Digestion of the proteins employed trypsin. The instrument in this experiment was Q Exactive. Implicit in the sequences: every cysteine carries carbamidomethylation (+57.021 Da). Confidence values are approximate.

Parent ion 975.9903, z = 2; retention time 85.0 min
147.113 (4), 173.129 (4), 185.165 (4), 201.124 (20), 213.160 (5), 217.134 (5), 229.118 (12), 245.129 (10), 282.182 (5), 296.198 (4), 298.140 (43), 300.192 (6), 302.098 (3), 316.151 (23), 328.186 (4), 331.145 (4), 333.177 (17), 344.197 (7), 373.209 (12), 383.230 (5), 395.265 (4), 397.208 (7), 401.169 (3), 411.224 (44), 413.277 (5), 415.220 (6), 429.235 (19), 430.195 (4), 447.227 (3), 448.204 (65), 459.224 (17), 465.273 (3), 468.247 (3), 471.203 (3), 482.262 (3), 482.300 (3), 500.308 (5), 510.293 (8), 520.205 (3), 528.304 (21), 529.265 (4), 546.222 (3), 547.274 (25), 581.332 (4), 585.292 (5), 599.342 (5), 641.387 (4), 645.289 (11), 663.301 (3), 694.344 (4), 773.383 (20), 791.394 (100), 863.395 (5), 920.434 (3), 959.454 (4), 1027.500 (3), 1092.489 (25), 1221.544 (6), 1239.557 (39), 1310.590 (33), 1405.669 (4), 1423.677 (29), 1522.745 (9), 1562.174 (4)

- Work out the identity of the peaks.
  {"y1": 147.113, "y3": 333.177, "y4": 448.204, "y5": 547.274, "y6": 694.344, "y7": 791.394, "y8": 920.434, "y10": 1092.489, "y11": 1239.557, "y12": 1310.590, "y13": 1423.677, "y14": 1522.745, "b2": 229.118, "b3": 316.151, "b4": 429.235, "b5": 528.304, "b6": 641.387, "y4-H2O": 430.195, "y5-H2O": 529.265, "y7-H2O": 773.383, "y9-H2O": 959.454, "y11-H2O": 1221.544, "y13-H2O": 1405.669, "b3-H2O": 298.140, "b4-H2O": 411.224, "b5-H2O": 510.293, "a2": 201.124, "a5": 500.308, "int. LV-CO": 185.165, "int. LV": 213.160, "int. PF-CO": 217.134, "int. PF": 245.129, "int. SLV-H2O": 282.182, "int. SLV": 300.192, "int. DGE": 302.098, "int. PFV": 344.197, "int. VN(+0.98)GE": 401.169, "int. LSLV": 413.277, "int. LAFD": 447.227, "int. PFVN(+0.98)": 459.224, "int. PFVN(+0.98)GE": 645.289}

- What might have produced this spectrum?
  DLSLVLAFDGEPFVN(+0.98)GEK
Certainty: very strong, 99%
Also possible: n/a

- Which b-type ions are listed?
  b2, b3, b4, b5 and b6.

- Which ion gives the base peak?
  Ion y7 is the peak at m/z 791.394: the last 7 residues (PFVNGEK), charge 1+.

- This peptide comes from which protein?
  Major surface protein (FUT82_13720, A0AAE6IVI7, Treponema phagedenis), residues 392 to 409 (shared; other genes: 1).